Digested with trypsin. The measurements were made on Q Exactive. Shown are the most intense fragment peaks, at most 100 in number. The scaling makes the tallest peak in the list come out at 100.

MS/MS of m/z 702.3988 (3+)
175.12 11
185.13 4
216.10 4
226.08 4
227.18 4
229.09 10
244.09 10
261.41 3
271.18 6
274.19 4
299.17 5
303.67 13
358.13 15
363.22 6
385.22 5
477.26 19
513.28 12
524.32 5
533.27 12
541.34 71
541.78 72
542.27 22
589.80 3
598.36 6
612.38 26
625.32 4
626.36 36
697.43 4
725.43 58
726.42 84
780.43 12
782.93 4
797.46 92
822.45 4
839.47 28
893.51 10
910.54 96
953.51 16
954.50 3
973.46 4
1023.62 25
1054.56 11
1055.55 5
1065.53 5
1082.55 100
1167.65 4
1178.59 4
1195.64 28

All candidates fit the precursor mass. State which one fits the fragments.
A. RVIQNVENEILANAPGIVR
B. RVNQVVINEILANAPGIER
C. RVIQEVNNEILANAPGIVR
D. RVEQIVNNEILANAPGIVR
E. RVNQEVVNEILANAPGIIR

Candidate D: RVEQIVNNEILANAPGIVR. A count of matched b and y ions gives 16 for A, 1 for B, 19 for C, 21 for D and 1 for E.

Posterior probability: 99%
Fragment annotation:
mz,ion
175.12,y1
185.13,internal-LA
216.10,internal-NE-CO
226.08,internal-NE-H2O
227.18,internal-IL
229.09,internal-NN
244.09,internal-NE
271.18,y5++
274.19,y2
299.17,internal-LAN
358.13,internal-NNE
363.22,b6++
385.22,b3
477.26,b8++
513.28,b4
524.32,y5-NH3
533.27,b9-NH3++
541.34,y5
541.78,b9++
589.80,b10-NH3++
612.38,y6
626.36,b5
697.43,a6
725.43,b6
726.42,y7
780.43,y8-NH3
782.93,b14++
797.46,y8
822.45,b7-NH3
839.47,b7
893.51,y9-NH3
910.54,y9
953.51,b8
1023.62,y10
1054.56,a9
1065.53,b9-NH3
1082.55,b9
1167.65,a10
1195.64,b10